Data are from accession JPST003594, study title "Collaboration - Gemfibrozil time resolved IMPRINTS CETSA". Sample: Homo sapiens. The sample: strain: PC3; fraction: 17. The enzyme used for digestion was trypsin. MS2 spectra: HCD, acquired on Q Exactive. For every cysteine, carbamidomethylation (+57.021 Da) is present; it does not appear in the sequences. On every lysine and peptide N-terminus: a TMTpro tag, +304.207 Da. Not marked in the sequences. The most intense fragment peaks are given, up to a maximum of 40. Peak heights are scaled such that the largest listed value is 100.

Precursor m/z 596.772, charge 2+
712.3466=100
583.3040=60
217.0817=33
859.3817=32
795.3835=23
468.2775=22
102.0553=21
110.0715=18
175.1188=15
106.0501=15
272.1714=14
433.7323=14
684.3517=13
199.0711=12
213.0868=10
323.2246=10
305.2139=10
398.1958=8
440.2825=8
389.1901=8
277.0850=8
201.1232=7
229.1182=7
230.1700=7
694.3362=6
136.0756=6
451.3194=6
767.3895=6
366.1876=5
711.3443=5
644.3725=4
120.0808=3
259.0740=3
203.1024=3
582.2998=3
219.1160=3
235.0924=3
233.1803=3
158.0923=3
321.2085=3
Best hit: YDEM[Oxidation]VES (prob. 99%)
Intensity explained: 70%; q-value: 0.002; Species: Homo sapiens; Measured neutral mass: 1191.529 Da; Residues the ladder does not order: none
Assignments:
| m/z | ion |
|---|---|
| 106.0501 | y1 +S |
| 235.0924 | y2 +E |
| 468.2775 | b1 +Y |
| 583.3040 | b2 +D |
| 712.3466 | b3 +E |
| 859.3817 | b4 +M[Oxidation] |
| 217.0817 | y2-H2O |
| 694.3362 | b3-H2O |
| 795.3835 | b4-CH4SO |
| 440.2825 | a1 |
| 684.3517 | a3 |
| 201.1232 | internal VE-CO |
| 229.1182 | internal VE |
| 259.0740 | internal EM[Oxidation]-H2O |
| 277.0850 | internal EM[Oxidation] |
| 102.0553 | Imm-E |
| 136.0756 | Imm-Y |
| 305.2139 | intact tag |